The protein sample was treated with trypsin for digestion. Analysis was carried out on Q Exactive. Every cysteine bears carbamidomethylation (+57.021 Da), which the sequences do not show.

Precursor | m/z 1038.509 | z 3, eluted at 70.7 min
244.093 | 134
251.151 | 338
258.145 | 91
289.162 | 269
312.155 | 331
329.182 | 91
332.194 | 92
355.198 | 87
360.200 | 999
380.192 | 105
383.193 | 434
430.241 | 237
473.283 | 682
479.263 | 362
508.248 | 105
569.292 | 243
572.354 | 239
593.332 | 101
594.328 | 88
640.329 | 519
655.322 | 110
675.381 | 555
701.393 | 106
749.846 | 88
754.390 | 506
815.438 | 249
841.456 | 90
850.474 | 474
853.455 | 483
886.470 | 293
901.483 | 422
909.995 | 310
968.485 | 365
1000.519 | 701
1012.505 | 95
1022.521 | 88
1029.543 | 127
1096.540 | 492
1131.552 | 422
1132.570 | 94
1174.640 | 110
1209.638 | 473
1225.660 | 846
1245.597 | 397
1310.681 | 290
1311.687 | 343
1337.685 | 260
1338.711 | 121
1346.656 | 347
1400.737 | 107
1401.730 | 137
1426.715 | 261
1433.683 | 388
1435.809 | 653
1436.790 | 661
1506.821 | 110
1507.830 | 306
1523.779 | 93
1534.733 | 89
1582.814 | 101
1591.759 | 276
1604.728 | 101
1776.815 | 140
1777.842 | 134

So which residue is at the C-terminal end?
R, arginine.

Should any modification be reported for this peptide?
Modifications to report: none.

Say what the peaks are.
DQ internal 244.093 | b2+ 251.151 | y2+ 289.162 | y3+ 360.200 | b3+ 380.192 | y4+ 473.283 | b4+ 508.248 | y5+ 572.354 | b5+ 655.322 | y6+ 701.393 | b6+ 754.390 | y7+ 815.438 | b7+ 853.455 | y8+ 886.470 | b8+ 968.485 | y9+ 1000.519 | b9+ 1096.540 | y10+ 1131.552 | b10+ 1209.638 | y11+ 1245.597 | b11+ 1337.685 | y12+ 1346.656 | y13+ 1433.683 | y14+ 1534.733 | y15+ 1591.759 | y18+ 1776.815

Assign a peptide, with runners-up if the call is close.
1) LHEQFVVDQIQGGAGTSTNMNANEVIANR (confidence 99%)

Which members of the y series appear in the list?
y2, y3, y4, y5, y6, y7, y8, y9, y10, y11, y12, y13, y14, y15 and y18.

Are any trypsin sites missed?
It has none.

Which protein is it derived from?
Aspartate ammonia-lyase (Pden_0939, A1B0K6), residues 87 to 115.

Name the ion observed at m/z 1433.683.
That's y13+ at m/z 1433.683, in other words the last 13 residues (STNMNANEVIANR), charge 1+.